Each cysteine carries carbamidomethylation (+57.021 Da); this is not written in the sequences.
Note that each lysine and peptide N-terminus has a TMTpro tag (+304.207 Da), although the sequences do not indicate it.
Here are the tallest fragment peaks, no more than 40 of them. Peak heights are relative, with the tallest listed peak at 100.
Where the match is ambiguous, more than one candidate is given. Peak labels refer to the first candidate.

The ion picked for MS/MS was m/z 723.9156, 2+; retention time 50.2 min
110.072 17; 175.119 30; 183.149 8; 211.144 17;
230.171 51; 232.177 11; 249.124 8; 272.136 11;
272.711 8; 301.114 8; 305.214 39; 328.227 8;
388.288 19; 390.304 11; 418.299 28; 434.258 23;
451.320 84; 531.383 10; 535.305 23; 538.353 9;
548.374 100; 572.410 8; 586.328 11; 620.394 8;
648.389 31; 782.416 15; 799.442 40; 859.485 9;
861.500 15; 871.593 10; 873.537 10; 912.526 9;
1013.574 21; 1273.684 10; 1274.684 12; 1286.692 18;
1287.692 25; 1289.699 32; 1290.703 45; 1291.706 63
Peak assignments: 175.119 y1 | 799.442 y8 | 912.526 y9 | 1013.574 y10 | 434.258 b1 | 535.305 b2 | 648.389 b3 | 859.485 b6 | 272.136 y2-NH3 | 782.416 y8-NH3 | 620.394 a3 | 305.214 tag ion
What it could be:
* ETLPGGLSVNR: 0.99
Elemental formula: C56[13C]7H108N16[15N]2O20
Monoisotopic mass: 1445.8163 Da
Precursor mass error: +0.3 ppm
Intensity explained: 28%
Backbone bonds with an ion: 5 of 10
Precursor neutral mass: 1445.817 Da
Residues whose order the peaks leave open: P4-G6, L7-N10

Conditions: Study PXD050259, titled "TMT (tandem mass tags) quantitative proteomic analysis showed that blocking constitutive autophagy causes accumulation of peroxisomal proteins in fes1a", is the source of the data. The sample under study is from Arabidopsis thaliana. The sample: material: seedlings; medium: MS solid medium. Protease for the digest: trypsin. Spectra were recorded on Q Exactive HF using HCD fragmentation.